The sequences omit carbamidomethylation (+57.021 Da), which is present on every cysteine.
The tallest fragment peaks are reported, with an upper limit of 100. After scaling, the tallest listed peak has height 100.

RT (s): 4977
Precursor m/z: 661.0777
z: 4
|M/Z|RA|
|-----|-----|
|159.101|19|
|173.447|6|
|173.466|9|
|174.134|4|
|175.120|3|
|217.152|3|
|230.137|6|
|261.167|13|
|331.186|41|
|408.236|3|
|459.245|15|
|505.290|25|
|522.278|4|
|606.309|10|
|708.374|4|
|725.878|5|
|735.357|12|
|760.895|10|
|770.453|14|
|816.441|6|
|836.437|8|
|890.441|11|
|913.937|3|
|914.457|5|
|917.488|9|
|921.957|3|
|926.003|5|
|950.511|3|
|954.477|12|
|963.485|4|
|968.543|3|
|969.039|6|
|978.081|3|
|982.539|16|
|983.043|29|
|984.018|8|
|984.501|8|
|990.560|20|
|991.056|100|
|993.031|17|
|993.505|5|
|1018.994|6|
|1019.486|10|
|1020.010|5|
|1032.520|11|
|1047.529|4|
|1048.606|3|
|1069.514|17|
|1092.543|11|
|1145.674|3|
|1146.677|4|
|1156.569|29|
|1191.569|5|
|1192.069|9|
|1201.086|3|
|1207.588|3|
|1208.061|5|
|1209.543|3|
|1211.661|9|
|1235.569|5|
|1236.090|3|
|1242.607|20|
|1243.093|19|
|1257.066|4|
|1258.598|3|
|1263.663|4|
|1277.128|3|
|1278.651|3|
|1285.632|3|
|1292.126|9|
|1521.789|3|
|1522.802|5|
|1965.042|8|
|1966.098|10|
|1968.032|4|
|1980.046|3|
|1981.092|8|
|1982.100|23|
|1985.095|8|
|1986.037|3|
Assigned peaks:
ion	m/z
y1 +R	175.120
y9	1047.529
z1 +R	159.101
z2 +A	230.137
z3 +T	331.186
z4 +Q	459.245
z5 +F	606.309
z6 +E	735.357
z13++	725.878
z16++ +TDC	913.937
z17++ +V	963.485
z19++ +DP	1069.514
z21++ +FP	1191.569
c1 +R	174.134
c2 +S	261.167
c3 +F	408.236
c4 +P	505.290
c7 +DPV	816.441
c8 +T	917.488
c9 +D	1032.520
c16++	890.441
c17++ +Q	954.477
c18++ +E	1018.994
c19++ +F	1092.543
c20++ +Q	1156.569
c22++ +TA	1242.607
z21++ M+1	1192.069
Likeliest peptide: RSFPDPVTDCKPPPPAQEFQTAR (99%)
Mods: only the fixed ones
Theoretical neutral mass: 2640.2755 Da
Precursor mass error: +2.4 ppm
Matched intensity: 40%
Cleavages seen: 16 of 22
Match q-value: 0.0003
Source protein: Ral GTPase-activating protein subunit beta (Ralgapb, Q8BQZ4)
Organism: Mus musculus
Residues whose order the peaks leave open: D5-P6, K11-A16

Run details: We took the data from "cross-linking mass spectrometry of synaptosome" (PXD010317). Taxon: Mus musculus. Sample details: run type: fraction series; strain: C57BL/6; material: cerebellum; extract: synaptosome fraction; treatment: DSSO cross-linking; fraction: SCX fraction 18. enzyme=trypsin. Tandem mass spectra were obtained on LTQ Orbitrap Elite by means of ETD fragmentation.